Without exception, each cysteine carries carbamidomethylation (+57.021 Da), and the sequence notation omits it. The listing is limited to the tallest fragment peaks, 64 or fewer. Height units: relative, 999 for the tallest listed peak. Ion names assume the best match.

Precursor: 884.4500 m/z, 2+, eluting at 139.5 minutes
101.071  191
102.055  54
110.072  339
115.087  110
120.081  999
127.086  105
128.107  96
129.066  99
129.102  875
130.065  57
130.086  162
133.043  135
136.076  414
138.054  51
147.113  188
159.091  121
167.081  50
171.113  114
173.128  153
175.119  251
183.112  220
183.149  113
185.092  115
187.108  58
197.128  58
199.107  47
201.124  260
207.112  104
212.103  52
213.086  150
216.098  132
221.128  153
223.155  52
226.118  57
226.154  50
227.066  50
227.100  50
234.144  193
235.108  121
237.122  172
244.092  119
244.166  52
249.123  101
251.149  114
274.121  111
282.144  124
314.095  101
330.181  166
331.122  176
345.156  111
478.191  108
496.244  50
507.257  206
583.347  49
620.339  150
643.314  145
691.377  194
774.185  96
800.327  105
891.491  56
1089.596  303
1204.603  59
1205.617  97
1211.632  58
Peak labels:
mz,ion
147.113,y1 +K
234.144,y2 +S
507.257,y4 +CI
620.339,y5 +L
691.377,y6 +A
891.491,y8 +TV
1089.596,y10 +PT
1204.603,y11 +D
201.124,b2 +VT
129.102,y1-H2O
130.086,y1-NH3
183.112,b2-H2O
330.181,b3-H2O
173.128,a2
331.122,int SQD
345.156,int ALC
478.191,int FSQD
101.071,imm(Q)
120.081,imm(F)
133.043,imm(C(cam))
Proposed peptide: VTFSQDPTTVALCISK isolated at M+1
Probability correct: 0.65
Also possible: VTFSQ[Deamidated]DPTTVALCISK 0.25
Protein: Nectin-2 (NECTIN2, Q92692)
Position in protein: 171-186
Species: Homo sapiens
Neutral mass: 1766.885 Da (M+1 peak)

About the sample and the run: Organism of origin: Homo sapiens. Conditions of this sample: material: primary fibroblasts; treatment: untreated control; extract: cytoplasmic fraction; method: LC-MS/MS data-dependent, Q Exactive, label-free. enzyme=trypsin. Frag. method: HCD.